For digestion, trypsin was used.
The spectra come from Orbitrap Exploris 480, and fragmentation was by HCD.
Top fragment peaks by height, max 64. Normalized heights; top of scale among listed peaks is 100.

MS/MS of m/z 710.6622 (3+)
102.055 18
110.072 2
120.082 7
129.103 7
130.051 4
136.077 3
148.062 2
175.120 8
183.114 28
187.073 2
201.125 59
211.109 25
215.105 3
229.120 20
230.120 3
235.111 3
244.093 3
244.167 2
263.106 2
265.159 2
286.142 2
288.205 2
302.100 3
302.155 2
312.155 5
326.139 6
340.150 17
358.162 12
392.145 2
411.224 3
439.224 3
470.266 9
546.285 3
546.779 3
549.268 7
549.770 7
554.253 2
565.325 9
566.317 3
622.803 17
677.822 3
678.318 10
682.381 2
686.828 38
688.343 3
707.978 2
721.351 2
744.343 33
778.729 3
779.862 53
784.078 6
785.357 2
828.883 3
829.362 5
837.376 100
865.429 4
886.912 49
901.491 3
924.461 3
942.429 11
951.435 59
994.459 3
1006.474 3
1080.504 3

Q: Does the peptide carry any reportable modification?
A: No modifications to list.

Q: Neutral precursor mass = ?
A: Taking the proton mass 1.00728 off the m/z and then multiplying by 3 gives 2128.965 Da.

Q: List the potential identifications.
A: EVEVDADQFSQAMDRAYR (firm, 99%)

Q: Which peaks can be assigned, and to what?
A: 102.055: a1; 120.082: immonium F; 136.077: immonium Y; 175.120: y1; 187.073: internal DA; 201.125: a2; 211.109: b2-H2O; 215.105: internal VD; 229.120: b2; 235.111: internal FS; 244.093: internal DQ; 286.142: internal VDA; 302.100: internal DAD; 340.150: b3-H2O; 358.162: b3; 439.224: b4-H2O; 549.268: y9++; 549.770: y9++ isotope; 554.253: b5-H2O; 565.325: y4; 622.803: y10++; 677.822: y11-H2O++; 678.318: y11-NH3++; 686.828: y11++; 744.343: y12++; 779.862: y13++; 837.376: y14++; 886.912: y15++; 942.429: y16-H2O++; 951.435: y16++; 1080.504: y9-NH3

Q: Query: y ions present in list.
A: y1, y4, y9, y10, y11, y12, y13, y14, y15 and y16.